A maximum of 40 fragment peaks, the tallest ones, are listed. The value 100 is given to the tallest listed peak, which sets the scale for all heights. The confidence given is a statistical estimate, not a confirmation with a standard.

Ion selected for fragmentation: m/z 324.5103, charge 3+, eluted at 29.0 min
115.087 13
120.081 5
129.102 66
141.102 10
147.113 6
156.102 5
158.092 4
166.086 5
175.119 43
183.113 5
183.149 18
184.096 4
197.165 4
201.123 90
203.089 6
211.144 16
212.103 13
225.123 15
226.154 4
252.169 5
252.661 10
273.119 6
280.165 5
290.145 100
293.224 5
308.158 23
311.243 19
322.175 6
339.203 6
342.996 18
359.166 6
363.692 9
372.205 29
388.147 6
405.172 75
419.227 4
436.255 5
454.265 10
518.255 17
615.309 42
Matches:
1. DLKPLN(deam)DR (almost certain)
Modifications: deamidation on N6 | Formula: C41H70N12O15 | Calculated mass: 970.5084 Da | Share of listed intensity explained: 69% | Backbone bonds with an ion: 6 of 7 | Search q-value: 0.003 | Protein: 20 kDa chaperonin, chloroplastic (AXG93_1040s1240, A0A176VF36) | Location: 159-166 | Protein's organism: Marchantia polymorpha | Precursor neutral mass: 970.509 Da
Identified fragments:
| m/z | ion |
|---|---|
| 175.12 | y1 +R |
| 290.15 | y2 +D |
| 405.17 | y3 +N(deam) |
| 203.09 | y3++ |
| 518.26 | y4 +L |
| 615.31 | y5 +P |
| 308.16 | y5++ |
| 372.21 | y6++ +K |
| 454.27 | b4 |
| 158.09 | y1-NH3 |
| 273.12 | y2-NH3 |
| 388.15 | y3-NH3 |
| 363.69 | y6-NH3++ |
| 339.20 | b3-H2O |
| 436.26 | b4-H2O |
| 201.12 | a2 |
| 183.15 | PL-CO internal |
| 211.14 | PL internal |
| 226.15 | KP internal |

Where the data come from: Sample from Marchantia polymorpha. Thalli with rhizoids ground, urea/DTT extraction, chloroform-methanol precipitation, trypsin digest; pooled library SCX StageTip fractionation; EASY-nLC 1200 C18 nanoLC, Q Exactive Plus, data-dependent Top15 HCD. Conditions of this sample: run type: fraction series; material: thallus with rhizoids; pooled conditions: Tak-1, Tak-2, Mpfer-1, Mpmri-1; extract: strong cation exchange fractionation; fraction: SCX fraction 5. enzyme=trypsin. MS2 spectra: HCD, acquired on Q Exactive Plus.